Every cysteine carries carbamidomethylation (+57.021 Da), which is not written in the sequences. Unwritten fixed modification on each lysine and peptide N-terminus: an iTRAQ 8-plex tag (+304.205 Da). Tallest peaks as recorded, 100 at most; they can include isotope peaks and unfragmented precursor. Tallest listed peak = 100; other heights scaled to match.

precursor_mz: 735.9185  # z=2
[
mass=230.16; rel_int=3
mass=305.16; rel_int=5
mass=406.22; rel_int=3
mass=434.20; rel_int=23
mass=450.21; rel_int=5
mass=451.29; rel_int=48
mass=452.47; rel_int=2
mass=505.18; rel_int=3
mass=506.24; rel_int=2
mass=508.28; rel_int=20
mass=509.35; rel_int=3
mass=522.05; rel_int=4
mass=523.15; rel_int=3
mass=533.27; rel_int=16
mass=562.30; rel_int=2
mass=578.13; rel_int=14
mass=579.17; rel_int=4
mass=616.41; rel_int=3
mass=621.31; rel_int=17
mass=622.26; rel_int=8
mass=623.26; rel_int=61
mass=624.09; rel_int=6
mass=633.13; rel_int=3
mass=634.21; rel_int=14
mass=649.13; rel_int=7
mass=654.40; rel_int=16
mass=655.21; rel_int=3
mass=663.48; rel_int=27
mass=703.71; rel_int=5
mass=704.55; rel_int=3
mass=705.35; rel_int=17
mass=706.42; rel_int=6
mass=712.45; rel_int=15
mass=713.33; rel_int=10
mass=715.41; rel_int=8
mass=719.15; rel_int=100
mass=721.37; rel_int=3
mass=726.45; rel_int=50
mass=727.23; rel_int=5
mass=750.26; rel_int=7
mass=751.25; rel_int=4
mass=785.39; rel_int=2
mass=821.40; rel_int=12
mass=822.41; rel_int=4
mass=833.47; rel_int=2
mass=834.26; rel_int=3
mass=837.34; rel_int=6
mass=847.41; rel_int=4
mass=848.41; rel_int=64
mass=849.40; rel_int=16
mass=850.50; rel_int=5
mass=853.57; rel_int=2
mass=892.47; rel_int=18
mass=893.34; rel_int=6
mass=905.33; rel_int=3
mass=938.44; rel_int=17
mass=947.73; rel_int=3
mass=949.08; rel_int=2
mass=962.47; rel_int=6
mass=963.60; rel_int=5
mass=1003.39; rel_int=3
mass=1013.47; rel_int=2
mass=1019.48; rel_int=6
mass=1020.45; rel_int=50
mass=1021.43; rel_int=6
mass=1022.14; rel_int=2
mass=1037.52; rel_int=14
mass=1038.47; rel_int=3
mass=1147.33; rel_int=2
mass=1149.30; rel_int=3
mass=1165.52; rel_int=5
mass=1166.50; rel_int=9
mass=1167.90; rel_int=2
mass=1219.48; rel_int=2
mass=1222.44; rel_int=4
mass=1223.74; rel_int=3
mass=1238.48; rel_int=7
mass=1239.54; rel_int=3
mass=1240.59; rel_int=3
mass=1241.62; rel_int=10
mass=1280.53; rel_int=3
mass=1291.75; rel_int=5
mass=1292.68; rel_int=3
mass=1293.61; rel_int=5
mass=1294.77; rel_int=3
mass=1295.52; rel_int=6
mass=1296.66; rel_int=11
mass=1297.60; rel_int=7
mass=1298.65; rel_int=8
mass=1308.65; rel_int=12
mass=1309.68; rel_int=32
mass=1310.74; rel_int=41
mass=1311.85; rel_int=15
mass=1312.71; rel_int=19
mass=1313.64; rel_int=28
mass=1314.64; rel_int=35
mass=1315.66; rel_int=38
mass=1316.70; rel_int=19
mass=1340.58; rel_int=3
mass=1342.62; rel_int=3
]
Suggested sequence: EVTVDGDK (98%)
Calculated mass: 1469.8187 Da | Error: +2.5 ppm | Share of listed intensity explained: 37% | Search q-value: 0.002 | Protein: Ypt/Rab-type GTPase YPT7 (YPT7, P32939) | Neutral mass: 1469.822 Da | Order not shown by the fragments: V4-D5, G6-D7
Peaks accounted for: a1+ = 406.22 | b1+ = 434.20 | y1+ = 451.29 | y1+ isotope = 452.47 | a2+ = 505.18 | b2+ = 533.27 | b3-H2O+ = 616.41 | y3+ = 623.26 | y3+ isotope = 624.09 | b3+ = 634.21 | a4+ = 705.35 | b4-H2O+ = 715.41 | y4-NH3+ = 721.37 | p-H2O++ = 726.45 | y5+ = 837.34 | b5+ = 848.41 | b5+ isotope = 849.40 | y6+ = 938.44 | y7-H2O+ = 1019.48 | b7+ = 1020.45 | b7+ isotope = 1021.43 | y7+ = 1037.52 | y7+ isotope = 1038.47

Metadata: Taxonomy: Saccharomyces cerevisiae. The peptides come from proteins digested with trypsin. Fragmented by CID. MS2 resolution: low (0.5 m/z tolerance).